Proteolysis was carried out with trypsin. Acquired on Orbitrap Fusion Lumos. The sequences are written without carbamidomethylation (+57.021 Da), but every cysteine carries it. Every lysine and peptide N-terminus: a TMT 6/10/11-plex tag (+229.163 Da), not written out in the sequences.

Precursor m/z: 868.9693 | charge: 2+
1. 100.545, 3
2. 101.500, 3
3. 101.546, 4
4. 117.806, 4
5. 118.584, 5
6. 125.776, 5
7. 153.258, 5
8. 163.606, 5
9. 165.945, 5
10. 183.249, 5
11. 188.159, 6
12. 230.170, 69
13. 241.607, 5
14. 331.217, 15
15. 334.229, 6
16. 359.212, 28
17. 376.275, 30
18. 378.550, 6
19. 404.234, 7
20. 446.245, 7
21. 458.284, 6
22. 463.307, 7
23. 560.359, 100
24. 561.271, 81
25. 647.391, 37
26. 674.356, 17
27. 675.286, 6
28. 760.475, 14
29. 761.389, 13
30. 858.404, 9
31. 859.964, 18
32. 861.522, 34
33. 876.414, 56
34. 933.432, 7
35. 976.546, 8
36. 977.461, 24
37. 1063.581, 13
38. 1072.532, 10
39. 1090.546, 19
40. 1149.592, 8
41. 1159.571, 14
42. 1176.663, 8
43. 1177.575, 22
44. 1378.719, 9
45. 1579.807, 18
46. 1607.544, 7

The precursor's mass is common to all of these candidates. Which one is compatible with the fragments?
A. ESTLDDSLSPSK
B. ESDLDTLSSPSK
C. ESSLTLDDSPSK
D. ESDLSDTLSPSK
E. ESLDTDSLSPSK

ESDLSDTLSPSK, listed as D.

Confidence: secure, 99%
Explained peaks: 560.359 (y3) | 561.271 (b3) | 230.170 (cleaved tag) | 876.414 (b6) | 647.391 (y4) | 861.522 (y6) | 376.275 (y1) | 359.212 (b1) | 977.461 (b7) | 1177.575 (b9) | 1090.546 (b8) | 859.964 (parent-H2O^2+) | 674.356 (b4) | 331.217 (a1) | 1159.571 (b9-H2O) | 760.475 (y5) | 1063.581 (y8) | 761.389 (b5) | 1072.532 (b8-H2O) | 1378.719 (y11) | 858.404 (b6-H2O) | 1176.663 (y9) | 976.546 (y7) | 446.245 (b2) | 463.307 (y2)